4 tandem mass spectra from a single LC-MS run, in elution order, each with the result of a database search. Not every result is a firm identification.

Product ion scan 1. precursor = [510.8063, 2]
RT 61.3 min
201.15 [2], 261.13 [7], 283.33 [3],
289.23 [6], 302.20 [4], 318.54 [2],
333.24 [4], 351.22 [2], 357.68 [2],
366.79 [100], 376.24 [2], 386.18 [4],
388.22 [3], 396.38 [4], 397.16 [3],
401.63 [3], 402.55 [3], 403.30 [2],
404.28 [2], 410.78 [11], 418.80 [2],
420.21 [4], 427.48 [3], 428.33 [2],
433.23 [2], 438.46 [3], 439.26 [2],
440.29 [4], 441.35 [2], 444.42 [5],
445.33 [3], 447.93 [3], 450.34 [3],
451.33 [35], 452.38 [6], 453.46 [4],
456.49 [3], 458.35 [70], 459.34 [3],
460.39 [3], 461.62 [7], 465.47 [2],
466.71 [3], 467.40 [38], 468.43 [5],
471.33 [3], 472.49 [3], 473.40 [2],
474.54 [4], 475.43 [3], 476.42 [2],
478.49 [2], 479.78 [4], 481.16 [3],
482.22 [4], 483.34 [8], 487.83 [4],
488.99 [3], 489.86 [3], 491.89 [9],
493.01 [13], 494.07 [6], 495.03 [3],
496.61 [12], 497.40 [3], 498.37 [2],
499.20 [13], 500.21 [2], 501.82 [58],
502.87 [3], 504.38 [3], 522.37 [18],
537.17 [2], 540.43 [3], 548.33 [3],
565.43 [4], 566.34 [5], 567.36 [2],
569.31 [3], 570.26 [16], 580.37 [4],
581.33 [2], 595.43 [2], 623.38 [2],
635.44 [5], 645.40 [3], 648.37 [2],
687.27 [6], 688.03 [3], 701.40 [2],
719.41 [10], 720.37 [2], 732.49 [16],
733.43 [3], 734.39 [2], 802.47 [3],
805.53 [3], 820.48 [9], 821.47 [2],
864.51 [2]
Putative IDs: no confident match
Precursor neutral mass: 1019.598 Da

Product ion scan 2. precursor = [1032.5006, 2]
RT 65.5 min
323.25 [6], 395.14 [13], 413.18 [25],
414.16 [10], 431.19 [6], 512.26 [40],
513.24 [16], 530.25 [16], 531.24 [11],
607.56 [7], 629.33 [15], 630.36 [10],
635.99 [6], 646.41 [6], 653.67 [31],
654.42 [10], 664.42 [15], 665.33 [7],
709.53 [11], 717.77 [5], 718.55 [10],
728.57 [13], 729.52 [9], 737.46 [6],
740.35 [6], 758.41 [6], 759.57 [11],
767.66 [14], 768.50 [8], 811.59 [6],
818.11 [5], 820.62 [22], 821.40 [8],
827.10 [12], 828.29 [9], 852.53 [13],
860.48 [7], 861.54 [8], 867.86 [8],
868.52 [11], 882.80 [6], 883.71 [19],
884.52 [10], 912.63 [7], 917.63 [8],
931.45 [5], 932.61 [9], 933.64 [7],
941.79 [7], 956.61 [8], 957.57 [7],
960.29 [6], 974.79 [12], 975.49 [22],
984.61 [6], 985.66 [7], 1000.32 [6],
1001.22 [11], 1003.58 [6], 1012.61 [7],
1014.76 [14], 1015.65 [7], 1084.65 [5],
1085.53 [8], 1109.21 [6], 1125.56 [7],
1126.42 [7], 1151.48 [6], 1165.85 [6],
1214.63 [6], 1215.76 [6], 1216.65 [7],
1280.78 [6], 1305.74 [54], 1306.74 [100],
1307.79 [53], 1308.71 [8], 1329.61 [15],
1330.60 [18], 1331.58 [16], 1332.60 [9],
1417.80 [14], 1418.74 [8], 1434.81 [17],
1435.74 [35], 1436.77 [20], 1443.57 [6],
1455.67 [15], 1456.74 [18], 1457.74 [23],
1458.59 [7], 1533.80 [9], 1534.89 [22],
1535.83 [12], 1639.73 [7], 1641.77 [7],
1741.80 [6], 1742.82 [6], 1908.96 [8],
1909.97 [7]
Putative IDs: no reliable match
Precursor neutral mass: 2062.987 Da

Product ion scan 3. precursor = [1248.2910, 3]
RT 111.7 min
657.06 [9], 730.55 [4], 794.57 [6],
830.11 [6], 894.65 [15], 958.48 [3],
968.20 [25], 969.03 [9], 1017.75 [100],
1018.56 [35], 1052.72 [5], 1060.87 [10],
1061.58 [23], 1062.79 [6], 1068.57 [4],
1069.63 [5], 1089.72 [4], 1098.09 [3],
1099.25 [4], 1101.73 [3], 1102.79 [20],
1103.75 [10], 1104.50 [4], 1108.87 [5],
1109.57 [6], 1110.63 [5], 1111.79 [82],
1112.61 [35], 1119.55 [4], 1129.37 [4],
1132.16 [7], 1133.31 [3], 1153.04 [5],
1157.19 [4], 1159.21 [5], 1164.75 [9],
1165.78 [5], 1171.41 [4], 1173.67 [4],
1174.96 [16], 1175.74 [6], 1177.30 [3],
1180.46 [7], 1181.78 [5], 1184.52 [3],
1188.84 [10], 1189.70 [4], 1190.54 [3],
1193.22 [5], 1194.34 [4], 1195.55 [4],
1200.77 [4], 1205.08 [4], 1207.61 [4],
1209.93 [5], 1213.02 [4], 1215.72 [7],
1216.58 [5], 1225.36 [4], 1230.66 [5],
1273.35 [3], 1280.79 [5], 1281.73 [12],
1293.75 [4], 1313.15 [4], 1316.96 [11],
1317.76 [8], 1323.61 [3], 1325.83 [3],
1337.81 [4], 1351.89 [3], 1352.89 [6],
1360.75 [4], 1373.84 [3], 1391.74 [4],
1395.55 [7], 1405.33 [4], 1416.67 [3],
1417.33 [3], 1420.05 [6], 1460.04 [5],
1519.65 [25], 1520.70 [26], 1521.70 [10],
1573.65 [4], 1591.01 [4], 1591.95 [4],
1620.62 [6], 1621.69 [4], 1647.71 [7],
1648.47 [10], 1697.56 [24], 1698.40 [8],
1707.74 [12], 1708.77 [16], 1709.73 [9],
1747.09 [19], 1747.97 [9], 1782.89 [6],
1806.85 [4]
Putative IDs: not identified
Precursor neutral mass: 3741.851 Da

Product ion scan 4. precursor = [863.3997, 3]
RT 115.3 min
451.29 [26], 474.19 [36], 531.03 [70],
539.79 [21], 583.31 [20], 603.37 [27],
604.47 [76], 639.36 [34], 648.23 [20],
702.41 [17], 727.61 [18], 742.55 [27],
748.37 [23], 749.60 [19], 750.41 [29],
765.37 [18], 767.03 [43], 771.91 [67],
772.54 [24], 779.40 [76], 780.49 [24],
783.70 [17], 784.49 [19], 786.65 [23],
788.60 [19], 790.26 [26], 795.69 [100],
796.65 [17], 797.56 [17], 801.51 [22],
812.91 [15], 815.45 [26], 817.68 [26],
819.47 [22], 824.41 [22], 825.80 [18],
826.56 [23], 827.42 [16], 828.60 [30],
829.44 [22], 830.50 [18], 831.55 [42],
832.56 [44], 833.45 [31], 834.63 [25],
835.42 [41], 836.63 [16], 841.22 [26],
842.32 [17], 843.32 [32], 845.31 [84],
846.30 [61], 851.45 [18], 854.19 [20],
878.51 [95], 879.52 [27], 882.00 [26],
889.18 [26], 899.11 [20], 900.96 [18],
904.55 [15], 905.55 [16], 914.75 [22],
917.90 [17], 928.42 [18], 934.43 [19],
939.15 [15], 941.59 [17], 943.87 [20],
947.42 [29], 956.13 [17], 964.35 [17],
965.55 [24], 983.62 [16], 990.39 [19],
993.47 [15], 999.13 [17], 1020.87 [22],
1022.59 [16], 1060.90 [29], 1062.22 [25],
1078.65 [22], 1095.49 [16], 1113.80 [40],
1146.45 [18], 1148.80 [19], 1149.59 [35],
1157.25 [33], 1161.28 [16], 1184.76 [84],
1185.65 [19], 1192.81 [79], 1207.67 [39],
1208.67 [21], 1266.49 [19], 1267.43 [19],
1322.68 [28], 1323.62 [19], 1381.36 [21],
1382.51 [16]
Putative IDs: unknown
Precursor neutral mass: 2587.177 Da

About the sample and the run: Taxon: Homo sapiens. Sample conditions: material: retina (macular punch inferior to fovea); mixed in multiplex: post-mortem interval 12 h and 18 h, 7 donors; fraction: high pH fraction 21% acetonitrile. Enzyme used for proteolysis: trypsin. Run on Orbitrap Eclipse, fragmented with CID. Fragment m/z values are accurate only to about 0.5.